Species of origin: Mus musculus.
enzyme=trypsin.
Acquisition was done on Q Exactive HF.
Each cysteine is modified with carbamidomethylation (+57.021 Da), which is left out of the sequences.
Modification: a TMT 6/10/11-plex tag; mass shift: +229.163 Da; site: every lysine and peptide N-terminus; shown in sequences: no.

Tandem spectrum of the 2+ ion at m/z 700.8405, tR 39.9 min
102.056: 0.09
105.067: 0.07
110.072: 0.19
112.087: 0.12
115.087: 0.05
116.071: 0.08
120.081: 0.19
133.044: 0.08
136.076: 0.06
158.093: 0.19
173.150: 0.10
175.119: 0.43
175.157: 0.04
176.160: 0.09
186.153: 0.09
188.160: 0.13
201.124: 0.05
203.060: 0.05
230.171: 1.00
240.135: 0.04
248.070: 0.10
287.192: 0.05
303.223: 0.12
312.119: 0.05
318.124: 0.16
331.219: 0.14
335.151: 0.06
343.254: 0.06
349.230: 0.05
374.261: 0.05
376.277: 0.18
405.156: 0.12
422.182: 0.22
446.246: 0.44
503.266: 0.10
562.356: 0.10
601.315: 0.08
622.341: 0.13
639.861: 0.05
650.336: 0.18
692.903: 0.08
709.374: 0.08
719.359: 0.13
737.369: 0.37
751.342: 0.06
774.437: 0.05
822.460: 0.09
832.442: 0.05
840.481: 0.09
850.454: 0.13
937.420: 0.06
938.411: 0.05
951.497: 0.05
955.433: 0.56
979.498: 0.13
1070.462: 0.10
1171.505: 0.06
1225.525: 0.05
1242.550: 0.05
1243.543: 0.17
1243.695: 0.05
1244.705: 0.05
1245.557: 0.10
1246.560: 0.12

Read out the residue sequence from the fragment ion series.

The neutral mass calculated from the precursor m/z 700.8405 and charge 2+ is 1399.666 Da.

Series: y; read from: C-terminus; start: water plus a proton (19.018):
y1 175.119: +156.101 = R
y2 335.151: +160.032 = C(+57.02)
y3 422.182: +87.031 = S
y? 751.342: +329.160 = an unread stretch
y? 955.433: +204.091 = a gap (could be F + G, in either order)
y? 1070.462: +115.029 = a gap consistent with D
Difference between MH+ and the last y ion: 330.21 = T with the terminal +229.16

Stepping through the b ions from the N-terminus, beginning from a proton (1.007):
b1 331.219: +330.212 = T with the terminal +229.16
b2 446.246: +115.027 = a gap consistent with D
b3 503.266: +57.020 = G
b4 650.336: +147.070 = F
b5 737.369: +87.033 = S
b6 850.454: +113.085 = L/I
b7 979.498: +129.044 = E
From the last b ion to the whole peptide (MH+, less water): 403.17 = an unread stretch

Partial sequence: T[115.027]GFSLESCR. L stands for leucine or isoleucine, which have the same mass.

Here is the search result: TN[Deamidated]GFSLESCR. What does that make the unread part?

115.027: N[Deamidated], 115.027 by calculation
Its calculated mass is 1399.660 Da, and the precursor gives 1399.666.

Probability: 99%
Fragment annotation: imm E 102.056 | imm R-NH3 112.087 | imm F 120.081 | imm C(cam) 133.044 | y_1-NH3 158.093 | y_1 175.119 | internal-SL 201.124 | whole tag 230.171 | internal-SC 248.070 | a_1 303.223 | y_2-NH3 318.124 | b_1 331.219 | y_2 335.151 | y_3-NH3 405.156 | y_3 422.182 | b_2 446.246 | b_3 503.266 | a_4 622.341 | b_4 650.336 | a_5 709.374 | b_5-H2O 719.359 | b_5 737.369 | y_6 751.342 | a_6 822.460 | b_6-H2O 832.442 | b_6 850.454 | y_8-H2O 937.420 | y_8-NH3 938.411 | a_7 951.497 | y_8 955.433 | b_7 979.498 | y_9 1070.462